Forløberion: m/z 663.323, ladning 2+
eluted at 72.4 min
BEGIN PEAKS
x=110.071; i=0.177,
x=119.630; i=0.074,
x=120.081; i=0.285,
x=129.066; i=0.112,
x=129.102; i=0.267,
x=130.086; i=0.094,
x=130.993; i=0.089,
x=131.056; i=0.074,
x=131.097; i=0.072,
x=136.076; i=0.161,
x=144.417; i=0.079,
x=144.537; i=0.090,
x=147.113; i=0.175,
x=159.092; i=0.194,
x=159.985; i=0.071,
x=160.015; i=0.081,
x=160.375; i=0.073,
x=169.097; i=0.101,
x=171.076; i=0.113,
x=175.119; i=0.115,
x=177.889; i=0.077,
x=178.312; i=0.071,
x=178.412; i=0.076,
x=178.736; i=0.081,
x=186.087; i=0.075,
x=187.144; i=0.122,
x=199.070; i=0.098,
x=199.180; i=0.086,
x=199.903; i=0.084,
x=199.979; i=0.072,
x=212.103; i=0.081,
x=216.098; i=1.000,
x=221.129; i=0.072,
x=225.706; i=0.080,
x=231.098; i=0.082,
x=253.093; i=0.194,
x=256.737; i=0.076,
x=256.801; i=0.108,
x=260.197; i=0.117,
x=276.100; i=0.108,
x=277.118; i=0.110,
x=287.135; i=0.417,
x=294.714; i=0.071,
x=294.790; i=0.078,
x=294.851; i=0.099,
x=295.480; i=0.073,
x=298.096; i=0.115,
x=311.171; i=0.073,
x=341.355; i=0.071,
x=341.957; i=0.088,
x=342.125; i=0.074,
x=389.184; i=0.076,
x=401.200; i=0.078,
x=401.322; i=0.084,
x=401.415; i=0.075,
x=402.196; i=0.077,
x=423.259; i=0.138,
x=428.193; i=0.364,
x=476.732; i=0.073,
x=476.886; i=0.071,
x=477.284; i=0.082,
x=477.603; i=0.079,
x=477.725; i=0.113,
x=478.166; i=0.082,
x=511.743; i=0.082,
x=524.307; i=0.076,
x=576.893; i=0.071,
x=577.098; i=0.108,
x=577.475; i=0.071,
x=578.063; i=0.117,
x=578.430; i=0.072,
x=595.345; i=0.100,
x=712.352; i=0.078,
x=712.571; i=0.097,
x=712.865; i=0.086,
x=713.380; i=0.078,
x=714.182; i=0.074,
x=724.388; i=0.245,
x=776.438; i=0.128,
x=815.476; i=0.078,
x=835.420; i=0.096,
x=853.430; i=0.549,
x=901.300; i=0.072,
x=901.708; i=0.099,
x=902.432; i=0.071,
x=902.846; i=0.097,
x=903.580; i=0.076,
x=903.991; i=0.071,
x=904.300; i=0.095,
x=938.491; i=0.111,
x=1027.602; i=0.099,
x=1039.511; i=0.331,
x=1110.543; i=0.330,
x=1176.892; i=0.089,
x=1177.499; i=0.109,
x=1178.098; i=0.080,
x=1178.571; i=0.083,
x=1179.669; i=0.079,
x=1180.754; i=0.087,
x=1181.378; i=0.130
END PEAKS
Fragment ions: 147.113 (y1) | 260.197 (y2) | 423.259 (y3) | 524.307 (y4) | 595.345 (y5) | 724.388 (y6) | 853.430 (y7) | 1039.511 (y8) | 1110.543 (y9) | 216.098 (b2) | 287.135 (b3) | 129.102 (y1-H2O) | 130.086 (y1-NH3) | 835.420 (y7-H2O) | 511.743 (y8-NH3++) | 199.070 (b2-NH3) | 136.076 (Y immonium) | 159.092 (W immonium)
First choice: TNAWEEATYLK (confidence 99%)
Formula: C60H88N14O20
Monoisotopic mass: 1324.6299 Da
Intensity explained: 37%
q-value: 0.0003
Source protein: D-aspartate oxidase (A0A0F7SWF1)
Taxon: Phaffia rhodozyma
Observed mass: 1324.631 Da
Order not shown by the fragments: T1-N2

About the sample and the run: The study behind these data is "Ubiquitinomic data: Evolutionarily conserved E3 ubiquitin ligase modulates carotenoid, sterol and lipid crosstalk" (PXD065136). The sample derives from Phaffia rhodozyma. The digest was prepared with trypsin. Peptides were fragmented with HCD and the spectra were recorded on Q Exactive HF-X.